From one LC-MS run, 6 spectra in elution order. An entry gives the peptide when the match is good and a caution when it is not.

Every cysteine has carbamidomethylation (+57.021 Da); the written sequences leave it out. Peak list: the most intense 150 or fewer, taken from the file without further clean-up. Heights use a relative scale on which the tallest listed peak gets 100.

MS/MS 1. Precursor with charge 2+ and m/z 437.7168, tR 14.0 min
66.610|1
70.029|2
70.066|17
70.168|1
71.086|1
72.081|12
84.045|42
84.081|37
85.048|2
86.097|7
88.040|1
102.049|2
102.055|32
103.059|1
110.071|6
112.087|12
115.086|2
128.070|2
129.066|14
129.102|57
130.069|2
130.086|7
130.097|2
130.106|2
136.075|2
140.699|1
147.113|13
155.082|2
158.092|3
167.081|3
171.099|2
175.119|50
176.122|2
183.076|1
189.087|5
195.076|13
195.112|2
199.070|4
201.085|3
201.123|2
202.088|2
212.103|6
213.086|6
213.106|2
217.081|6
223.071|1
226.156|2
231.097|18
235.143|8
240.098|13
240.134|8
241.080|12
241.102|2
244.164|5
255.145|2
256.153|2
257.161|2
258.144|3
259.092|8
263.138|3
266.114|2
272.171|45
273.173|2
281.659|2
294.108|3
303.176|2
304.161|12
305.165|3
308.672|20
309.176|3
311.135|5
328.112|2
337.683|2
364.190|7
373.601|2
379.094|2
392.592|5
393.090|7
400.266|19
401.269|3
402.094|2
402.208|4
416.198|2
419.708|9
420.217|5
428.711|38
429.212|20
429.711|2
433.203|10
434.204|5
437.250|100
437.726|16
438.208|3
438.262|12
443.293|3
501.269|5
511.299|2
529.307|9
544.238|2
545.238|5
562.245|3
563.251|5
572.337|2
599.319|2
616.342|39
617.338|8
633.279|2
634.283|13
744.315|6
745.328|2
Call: EESEKPR
P(correct): 80%
Also possible: other - 20%
Fragment annotation: 70.066: immonium P, 84.045: immonium E-H2O, 84.081: immonium K-NH3, 85.048: immonium E-H2O isotope, 102.055: a1, 103.059: a1 isotope, 112.087: immonium R-NH3, 158.092: y1-NH3, 175.119: y1, 176.122: y1 isotope, 189.087: int(ES-CO), 199.070: int(ES-H2O), 217.081: int(ES), 226.156: int(KP), 231.097: a2, 240.134: int(EK-H2O), 241.080: b2-H2O, 255.145: y2-NH3, 256.153: y4-H2O 2+, 258.144: int(EK), 259.092: b2, 272.171: y2, 273.173: y2 isotope, 308.672: y5 2+, 309.176: y5 2+ isotope, 328.112: b3-H2O, 364.190: y6-H2O 2+, 400.266: y3, 401.269: y3 isotope, 428.711: prec-H2O 2+, 429.212: prec-H2O 2+ isotope, 429.711: prec-H2O 2+ 2nd isotope, 511.299: y4-H2O, 529.307: y4, 599.319: y5-NH3, 616.342: y5

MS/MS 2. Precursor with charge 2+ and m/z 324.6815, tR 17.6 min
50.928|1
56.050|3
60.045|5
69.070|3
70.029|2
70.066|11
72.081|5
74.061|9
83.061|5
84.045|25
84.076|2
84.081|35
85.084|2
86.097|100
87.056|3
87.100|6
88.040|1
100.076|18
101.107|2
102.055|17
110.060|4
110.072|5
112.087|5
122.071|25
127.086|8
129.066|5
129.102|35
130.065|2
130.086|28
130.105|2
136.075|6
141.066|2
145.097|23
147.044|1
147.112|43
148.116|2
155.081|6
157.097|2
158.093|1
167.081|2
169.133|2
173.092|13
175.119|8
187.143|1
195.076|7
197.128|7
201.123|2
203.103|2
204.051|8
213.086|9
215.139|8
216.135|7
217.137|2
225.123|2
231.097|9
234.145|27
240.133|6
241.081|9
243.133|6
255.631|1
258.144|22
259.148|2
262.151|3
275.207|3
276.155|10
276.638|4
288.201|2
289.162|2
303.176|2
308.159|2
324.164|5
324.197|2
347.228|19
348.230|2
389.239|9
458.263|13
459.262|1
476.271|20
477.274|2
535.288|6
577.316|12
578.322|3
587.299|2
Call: no confident match

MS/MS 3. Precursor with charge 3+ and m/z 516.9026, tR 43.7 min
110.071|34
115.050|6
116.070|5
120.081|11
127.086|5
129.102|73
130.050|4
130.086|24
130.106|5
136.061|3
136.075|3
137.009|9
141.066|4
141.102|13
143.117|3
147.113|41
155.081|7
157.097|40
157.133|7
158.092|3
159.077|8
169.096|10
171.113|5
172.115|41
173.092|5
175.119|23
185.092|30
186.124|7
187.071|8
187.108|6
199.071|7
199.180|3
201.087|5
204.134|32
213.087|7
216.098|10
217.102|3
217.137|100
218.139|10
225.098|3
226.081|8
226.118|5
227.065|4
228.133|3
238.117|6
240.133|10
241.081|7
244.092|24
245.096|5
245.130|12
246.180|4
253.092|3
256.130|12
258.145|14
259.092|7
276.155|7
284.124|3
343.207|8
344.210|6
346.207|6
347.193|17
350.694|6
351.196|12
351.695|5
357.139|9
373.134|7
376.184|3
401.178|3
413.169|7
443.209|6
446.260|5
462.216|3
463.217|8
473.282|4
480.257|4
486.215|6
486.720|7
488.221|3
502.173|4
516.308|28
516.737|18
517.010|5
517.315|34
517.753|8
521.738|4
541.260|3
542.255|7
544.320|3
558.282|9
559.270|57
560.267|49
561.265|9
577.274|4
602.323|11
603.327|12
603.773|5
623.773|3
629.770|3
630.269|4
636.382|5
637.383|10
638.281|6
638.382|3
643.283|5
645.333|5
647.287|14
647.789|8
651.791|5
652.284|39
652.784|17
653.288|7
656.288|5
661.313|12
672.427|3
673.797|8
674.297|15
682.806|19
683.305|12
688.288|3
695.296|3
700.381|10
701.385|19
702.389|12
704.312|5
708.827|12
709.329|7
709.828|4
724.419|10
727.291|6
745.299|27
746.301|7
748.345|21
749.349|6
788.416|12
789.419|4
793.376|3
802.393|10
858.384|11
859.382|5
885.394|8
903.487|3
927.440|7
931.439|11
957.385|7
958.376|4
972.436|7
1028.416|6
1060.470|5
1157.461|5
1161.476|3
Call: unknown

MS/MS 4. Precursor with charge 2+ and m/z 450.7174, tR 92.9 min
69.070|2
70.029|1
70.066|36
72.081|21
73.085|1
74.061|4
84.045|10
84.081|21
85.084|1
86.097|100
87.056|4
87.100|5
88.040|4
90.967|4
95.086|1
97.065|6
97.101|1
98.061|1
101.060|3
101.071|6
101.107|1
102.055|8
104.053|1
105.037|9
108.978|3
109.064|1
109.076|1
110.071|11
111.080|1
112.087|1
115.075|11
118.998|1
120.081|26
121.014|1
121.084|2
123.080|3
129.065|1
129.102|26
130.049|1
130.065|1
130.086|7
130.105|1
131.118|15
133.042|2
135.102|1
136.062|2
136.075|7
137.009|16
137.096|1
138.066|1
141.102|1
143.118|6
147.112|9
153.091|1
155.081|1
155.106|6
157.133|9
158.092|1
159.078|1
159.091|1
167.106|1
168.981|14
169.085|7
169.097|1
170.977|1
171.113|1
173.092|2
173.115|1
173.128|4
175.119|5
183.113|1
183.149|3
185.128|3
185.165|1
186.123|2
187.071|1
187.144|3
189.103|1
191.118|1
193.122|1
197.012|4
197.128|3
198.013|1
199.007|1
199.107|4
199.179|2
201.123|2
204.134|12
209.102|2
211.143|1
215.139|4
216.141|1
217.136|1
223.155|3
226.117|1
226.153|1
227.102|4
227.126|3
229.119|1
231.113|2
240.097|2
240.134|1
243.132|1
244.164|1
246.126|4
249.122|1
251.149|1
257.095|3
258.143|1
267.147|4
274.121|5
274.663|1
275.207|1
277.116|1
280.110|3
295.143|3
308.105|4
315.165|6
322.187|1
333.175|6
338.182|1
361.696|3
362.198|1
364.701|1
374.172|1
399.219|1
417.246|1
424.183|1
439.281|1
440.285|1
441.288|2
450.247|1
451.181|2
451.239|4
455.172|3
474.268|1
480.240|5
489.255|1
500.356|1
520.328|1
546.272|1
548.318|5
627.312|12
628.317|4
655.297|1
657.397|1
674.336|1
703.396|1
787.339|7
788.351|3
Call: no confident match

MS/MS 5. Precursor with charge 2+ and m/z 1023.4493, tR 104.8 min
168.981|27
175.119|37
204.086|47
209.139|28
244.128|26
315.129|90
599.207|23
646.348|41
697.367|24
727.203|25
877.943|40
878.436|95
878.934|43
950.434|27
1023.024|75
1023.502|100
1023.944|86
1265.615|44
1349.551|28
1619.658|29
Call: no peptide assigned

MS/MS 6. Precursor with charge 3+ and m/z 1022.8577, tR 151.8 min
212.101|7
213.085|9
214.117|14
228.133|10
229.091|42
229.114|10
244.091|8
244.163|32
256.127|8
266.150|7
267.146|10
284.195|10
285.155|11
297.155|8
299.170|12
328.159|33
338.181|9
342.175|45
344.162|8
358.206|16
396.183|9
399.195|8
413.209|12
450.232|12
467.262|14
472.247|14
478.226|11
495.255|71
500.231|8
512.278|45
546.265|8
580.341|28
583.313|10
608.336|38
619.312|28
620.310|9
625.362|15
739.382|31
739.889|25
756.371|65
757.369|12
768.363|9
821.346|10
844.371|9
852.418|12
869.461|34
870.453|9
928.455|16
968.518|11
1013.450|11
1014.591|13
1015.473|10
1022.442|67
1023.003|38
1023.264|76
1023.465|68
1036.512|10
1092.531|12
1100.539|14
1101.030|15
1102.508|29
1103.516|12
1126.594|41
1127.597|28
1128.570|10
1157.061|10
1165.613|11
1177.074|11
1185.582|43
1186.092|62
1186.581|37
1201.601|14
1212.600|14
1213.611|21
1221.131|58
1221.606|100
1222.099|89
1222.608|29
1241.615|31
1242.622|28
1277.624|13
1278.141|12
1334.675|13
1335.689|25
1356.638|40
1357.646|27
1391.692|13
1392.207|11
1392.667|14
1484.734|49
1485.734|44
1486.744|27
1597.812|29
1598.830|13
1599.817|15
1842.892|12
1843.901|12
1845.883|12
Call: no reliable match

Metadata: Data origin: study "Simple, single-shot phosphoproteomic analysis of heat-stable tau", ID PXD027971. The study covers Macaca mulatta and Rattus norvegicus. Recorded for this sample: material: dorsolateral prefrontal cortex; time: 15.5 years of age; age group: young; extract: heat-stable fraction, total lysate (unenriched). Proteolytic enzyme: trypsin. The measurements were made on Q Exactive.